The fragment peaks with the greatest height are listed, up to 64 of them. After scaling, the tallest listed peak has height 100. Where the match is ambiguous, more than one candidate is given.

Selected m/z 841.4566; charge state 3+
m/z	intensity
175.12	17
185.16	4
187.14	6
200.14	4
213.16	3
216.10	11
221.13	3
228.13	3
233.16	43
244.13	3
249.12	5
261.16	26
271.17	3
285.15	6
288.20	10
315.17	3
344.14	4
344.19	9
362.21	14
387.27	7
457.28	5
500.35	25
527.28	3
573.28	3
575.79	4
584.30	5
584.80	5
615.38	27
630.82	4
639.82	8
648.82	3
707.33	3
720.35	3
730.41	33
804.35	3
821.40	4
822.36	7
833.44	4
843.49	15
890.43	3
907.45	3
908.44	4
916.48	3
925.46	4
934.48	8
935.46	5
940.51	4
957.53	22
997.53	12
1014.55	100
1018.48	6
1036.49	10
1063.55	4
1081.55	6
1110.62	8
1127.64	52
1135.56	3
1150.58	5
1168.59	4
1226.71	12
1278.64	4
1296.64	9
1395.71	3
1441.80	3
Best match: LFTIDKDTFSQVLGNLDDLVLR
Estimated confidence: 99%
Modified residues: none; Calculated mass: 2521.3428 Da; Precursor mass error: +2.0 ppm; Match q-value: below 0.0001; From protein: Cyclic nucleotide-binding domain-containing protein (PTTT1_LOCUS46692, A0A8J9SDY8); Location: 236-257; Taxon: Phaeodactylum tricornutum
Fragment assignments:
1014.55 y9
1127.64 y10
233.16 a2
730.41 y6
615.38 y5
261.16 b2
500.35 y4
957.53 y8
175.12 y1
843.49 y7
362.21 b3
1226.71 y11
997.53 y9-NH3
216.10 int. SQ
288.20 y2
344.19 b3-H2O
1296.64 b11
934.48 b8
639.82 b11-H2O^2
1110.62 y10-NH3
387.27 y3
1081.55 b9
285.15 int. LGN
1150.58 b10-H2O
457.28 b4-H2O
249.12 int. FT
185.16 int. VL-CO
200.14 int. QV-CO
575.79 b10-H2O^2
940.51 y8-NH3
833.44 b7
1168.59 b10
1278.64 b11-H2O
1063.55 b9-H2O
344.14 int. LDD
228.13 int. QV
244.13 int. DK
648.82 b11^2
1395.71 b12
213.16 int. VL
916.48 b8-H2O
221.13 int. FT-CO
271.17 y2-NH3
315.17 int. SQV
1441.80 y13

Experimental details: In terms of species, the sample is from Phaeodactylum tricornutum. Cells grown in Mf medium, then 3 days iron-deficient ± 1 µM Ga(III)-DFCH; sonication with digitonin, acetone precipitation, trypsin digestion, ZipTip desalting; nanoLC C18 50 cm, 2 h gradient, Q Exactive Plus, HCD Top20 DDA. The sample was digested using trypsin. Acquired on Q Exactive Plus.